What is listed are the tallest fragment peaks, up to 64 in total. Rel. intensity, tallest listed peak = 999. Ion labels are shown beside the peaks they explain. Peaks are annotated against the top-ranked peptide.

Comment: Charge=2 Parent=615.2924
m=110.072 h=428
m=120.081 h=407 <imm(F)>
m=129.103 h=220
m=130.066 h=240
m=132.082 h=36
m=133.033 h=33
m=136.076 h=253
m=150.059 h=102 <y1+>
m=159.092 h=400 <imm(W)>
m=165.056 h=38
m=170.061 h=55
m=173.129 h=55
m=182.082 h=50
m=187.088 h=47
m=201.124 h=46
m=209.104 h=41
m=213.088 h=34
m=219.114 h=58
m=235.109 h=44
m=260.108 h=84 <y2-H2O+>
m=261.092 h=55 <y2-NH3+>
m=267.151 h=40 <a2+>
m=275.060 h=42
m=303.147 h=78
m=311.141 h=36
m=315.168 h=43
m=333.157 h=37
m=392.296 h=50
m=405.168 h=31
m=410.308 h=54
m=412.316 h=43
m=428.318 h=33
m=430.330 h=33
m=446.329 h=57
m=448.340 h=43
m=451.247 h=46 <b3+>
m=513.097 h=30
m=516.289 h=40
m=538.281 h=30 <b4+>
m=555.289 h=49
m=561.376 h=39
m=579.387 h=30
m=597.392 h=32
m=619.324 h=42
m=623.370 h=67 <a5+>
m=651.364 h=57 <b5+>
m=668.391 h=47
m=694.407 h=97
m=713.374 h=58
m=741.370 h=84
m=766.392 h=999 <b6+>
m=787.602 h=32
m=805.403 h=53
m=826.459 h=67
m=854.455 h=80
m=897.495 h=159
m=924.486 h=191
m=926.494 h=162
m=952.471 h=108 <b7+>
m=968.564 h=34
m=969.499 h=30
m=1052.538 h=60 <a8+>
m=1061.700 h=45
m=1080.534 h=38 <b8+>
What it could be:
1. FFRSLDWQM, 99%
Modifications: none; Calculated monoisotopic mass: 1228.5699 Da; Mass error: +0.3 ppm; Cleavages seen: 6 of 8; From protein: Beta-adrenergic receptor kinase 1 (GRK2, P25098); Species: Homo sapiens; Observed mass: 1228.570 Da; Residues whose order the peaks leave open: F1-R3

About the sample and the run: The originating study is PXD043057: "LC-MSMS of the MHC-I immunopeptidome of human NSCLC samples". Organism(s): Homo sapiens. Sample conditions: material: lung tumor tissue; clinical group: non-small cell lung carcinoma; extract: MHC class I immunoprecipitation (W6/32), eluted peptides. Enzyme field: none; sample not digested. Instrument used: orbitrap.